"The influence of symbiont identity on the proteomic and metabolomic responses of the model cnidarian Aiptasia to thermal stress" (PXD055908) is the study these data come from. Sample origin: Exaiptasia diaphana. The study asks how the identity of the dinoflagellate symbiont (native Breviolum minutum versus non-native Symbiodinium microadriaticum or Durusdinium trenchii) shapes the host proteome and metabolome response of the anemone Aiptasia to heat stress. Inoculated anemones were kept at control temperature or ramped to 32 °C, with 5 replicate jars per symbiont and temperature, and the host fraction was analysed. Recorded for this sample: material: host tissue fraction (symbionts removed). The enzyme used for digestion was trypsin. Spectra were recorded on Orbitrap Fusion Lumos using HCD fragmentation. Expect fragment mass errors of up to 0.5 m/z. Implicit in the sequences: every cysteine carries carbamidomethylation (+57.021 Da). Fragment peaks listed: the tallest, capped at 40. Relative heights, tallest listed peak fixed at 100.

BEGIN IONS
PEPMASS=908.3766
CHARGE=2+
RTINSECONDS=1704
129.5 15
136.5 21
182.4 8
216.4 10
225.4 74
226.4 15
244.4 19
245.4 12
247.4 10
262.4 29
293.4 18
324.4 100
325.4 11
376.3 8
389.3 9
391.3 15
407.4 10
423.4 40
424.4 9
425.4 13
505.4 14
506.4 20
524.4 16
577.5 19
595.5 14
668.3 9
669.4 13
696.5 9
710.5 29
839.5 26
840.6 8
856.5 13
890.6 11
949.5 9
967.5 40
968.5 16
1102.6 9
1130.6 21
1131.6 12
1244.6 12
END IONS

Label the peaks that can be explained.
182.4 y1; 425.4 y3; 225.4 b2; 324.4 b3; 423.4 b4; 524.4 b5; 595.5 b6; 710.5 b7; 839.5 b8; 967.5 b9; 1130.6 b10; 1244.6 b11; 696.5 b12++; 407.4 y3-H2O; 668.3 y5-H2O; 669.4 y5-NH3; 506.4 b5-H2O; 577.5 b6-H2O; 949.5 b9-H2O; 424.4 b4 iso1; 840.6 b8 iso1; 968.5 b9 iso1; 1131.6 b10 iso1

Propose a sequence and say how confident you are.
  SHVVTADEQYNM[+15.9949]NEY - 99%

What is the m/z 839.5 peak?
The identity of the m/z 839.5 peak is b8: the first 8 residues (SHVVTADE), charge 1+.

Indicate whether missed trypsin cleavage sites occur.
No missed sites.

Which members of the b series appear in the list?
b2, b3, b4, b5, b6, b7, b8, b9, b10, b11 and b12.